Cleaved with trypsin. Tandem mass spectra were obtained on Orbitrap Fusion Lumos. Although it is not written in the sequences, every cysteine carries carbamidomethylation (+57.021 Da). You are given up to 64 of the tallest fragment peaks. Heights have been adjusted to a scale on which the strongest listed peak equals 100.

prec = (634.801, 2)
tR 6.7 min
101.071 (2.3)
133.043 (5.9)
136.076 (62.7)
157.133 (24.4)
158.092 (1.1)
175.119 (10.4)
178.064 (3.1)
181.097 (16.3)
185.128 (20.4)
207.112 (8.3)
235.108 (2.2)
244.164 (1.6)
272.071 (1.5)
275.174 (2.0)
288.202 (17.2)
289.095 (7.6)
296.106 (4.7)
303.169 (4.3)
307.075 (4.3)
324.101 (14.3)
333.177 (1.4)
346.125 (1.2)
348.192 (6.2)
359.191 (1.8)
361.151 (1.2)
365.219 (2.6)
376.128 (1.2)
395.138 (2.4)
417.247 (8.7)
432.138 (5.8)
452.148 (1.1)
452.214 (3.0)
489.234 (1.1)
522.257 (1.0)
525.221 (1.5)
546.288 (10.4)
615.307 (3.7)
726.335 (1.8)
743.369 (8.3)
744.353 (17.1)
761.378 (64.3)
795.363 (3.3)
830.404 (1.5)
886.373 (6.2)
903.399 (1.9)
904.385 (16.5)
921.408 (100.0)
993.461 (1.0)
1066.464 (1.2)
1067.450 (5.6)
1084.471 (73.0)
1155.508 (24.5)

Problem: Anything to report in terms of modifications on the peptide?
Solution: None to report.

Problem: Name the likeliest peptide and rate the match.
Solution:
1. LAYCQSEELR, probability 99%

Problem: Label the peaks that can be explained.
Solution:
- 101.07: Q immonium
- 133.04: C(cam) immonium
- 136.08: Y immonium
- 157.13: a2
- 158.09: y1-NH3
- 175.12: y1
- 185.13: b2
- 207.11: internal AY-CO
- 235.11: internal AY
- 288.20: y2
- 289.10: internal CQ
- 296.11: internal YC-CO
- 324.10: internal YC
- 346.13: internal SEE
- 348.19: b3
- 376.13: internal CQS
- 395.14: internal AYC
- 417.25: y3
- 546.29: y4
- 615.31: y5-H2O
- 743.37: y6-H2O
- 744.35: y6-NH3
- 761.38: y6
- 903.40: y7-H2O
- 904.39: y7-NH3
- 921.41: y7
- 1066.46: y8-H2O
- 1067.45: y8-NH3
- 1084.47: y8
- 1155.51: y9